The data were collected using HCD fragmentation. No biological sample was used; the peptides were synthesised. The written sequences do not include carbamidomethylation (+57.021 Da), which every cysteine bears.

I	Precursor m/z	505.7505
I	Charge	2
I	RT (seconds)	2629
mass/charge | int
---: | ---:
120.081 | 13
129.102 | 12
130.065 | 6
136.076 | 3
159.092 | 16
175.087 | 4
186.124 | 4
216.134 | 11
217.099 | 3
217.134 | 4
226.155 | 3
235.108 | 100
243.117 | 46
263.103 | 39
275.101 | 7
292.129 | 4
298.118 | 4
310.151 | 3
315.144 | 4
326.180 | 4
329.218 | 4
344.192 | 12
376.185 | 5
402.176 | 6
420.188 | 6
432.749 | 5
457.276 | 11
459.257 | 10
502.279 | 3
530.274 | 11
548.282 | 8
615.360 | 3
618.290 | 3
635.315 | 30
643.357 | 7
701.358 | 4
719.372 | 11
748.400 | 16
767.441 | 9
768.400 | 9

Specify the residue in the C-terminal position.
Serine, S.

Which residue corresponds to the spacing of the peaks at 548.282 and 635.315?
The peaks are 87.033 apart, matching serine (S) with residue mass 87.032.

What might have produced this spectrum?
1) DFLSKQWS: confident

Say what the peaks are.
Imm-F 120.081
Imm-W 159.092
int. SK 216.134
a2 235.108
b2 263.103
y2 292.129
int. QW 315.144
int. SKQ-H2O 326.180
int. LSK 329.218
int. SKQ 344.192
b3 376.185
y3-H2O 402.176
y3 420.188
int. LSKQ 457.276
y4-H2O 530.274
y4 548.282
y5-NH3 618.290
y5 635.315
b6-H2O 701.358
b6 719.372
y6 748.400

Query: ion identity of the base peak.
The peak at m/z 235.108 is the ion a2, which here means the first 2 residues (DF), charge 1+, minus CO.